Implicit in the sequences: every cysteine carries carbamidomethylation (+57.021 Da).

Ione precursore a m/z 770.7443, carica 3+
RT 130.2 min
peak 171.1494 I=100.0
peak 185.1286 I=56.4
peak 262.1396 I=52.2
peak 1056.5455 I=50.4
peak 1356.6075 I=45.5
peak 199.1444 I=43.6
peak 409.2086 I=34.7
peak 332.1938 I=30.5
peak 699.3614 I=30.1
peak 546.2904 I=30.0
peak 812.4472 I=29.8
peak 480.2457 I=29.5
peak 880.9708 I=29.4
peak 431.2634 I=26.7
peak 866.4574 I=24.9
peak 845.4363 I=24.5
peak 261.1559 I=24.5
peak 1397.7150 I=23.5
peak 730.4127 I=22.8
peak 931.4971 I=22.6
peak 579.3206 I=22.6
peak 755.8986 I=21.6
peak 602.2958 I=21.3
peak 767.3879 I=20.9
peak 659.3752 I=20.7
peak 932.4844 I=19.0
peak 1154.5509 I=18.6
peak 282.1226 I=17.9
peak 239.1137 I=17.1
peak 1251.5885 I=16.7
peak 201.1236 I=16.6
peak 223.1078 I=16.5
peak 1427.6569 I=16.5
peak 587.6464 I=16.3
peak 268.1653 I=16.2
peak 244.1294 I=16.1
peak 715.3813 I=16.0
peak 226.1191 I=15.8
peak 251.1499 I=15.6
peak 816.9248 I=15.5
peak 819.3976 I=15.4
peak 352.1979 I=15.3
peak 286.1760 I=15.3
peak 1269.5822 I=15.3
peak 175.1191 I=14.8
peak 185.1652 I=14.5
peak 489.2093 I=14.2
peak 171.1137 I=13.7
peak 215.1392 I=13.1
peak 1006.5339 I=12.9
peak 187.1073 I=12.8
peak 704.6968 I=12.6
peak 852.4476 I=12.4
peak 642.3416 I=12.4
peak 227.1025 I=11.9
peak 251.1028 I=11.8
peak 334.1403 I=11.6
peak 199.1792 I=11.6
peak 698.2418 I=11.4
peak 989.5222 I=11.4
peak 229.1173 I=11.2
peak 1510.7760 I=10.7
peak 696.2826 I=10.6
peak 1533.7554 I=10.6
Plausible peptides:
  VVSYTHLLPTRYSVDVAFDK 0.99
Precursor error: +2.4 ppm; Backbone bonds with an ion: 11 of 19; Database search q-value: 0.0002; From protein: Large ribosomal subunit protein eL27 (rpl-27, P91914); Residues: 74-93; Observed mass: 2309.211 Da; Stretches of unproven order: P9-D15, D19-K20
Fragment matches:
| m/z | ion |
|---|---|
| 171.1137 | internal VA |
| 171.1494 | a2+ |
| 187.1073 | internal VS |
| 199.1444 | b2+ |
| 223.1078 | internal SY-CO |
| 239.1137 | internal TH |
| 244.1294 | y2-H2O+ |
| 251.1028 | internal SY |
| 251.1499 | internal HL |
| 262.1396 | y2+ |
| 268.1653 | b3-H2O+ |
| 286.1760 | b3+ |
| 334.1403 | internal AFD |
| 352.1979 | internal THL |
| 409.2086 | y3+ |
| 480.2457 | y4+ |
| 489.2093 | internal SYTH |
| 579.3206 | y5+ |
| 699.3614 | y12++ |
| 704.6968 | y18+++ |
| 755.8986 | y13++ |
| 812.4472 | y14++ |
| 866.4574 | b15++ |
| 880.9708 | y15++ |
| 931.4971 | y16++ |
| 1056.5455 | y18++ |
| 1397.7150 | y12+ |

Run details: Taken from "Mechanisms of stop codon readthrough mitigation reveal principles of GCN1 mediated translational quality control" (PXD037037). Organisms in this study: Caenorhabditis elegans and Homo sapiens. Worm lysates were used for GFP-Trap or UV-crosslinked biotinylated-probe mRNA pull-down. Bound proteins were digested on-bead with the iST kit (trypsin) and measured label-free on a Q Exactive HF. The digest was prepared with trypsin. Measured on Q Exactive HF (HCD).